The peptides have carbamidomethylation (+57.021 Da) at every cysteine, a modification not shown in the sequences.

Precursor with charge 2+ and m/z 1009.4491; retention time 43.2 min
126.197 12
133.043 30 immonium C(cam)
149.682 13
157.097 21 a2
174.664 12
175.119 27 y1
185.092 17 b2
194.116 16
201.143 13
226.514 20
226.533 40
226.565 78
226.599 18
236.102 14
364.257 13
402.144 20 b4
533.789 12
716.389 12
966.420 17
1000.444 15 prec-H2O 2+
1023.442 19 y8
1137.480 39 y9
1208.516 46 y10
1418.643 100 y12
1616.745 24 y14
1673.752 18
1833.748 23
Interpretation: SPCGPTPLANSCNEVCVR - very likely
Mods: only the fixed ones
Elemental formula: C80H132N26O29S3
Calculated monoisotopic mass: 2016.8816 Da
Matched intensity: 52%
Cleavages seen: 7 of 17
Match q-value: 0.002
Order taken from the database: S1-P2, C3-G4, P5-T6, P7-L8, S11-V17

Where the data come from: Conditions of this sample: material: tomb wall material. The digesting enzyme was trypsin. For these measurements the instrument was Orbitrap Exploris 480 and fragmentation was done by HCD.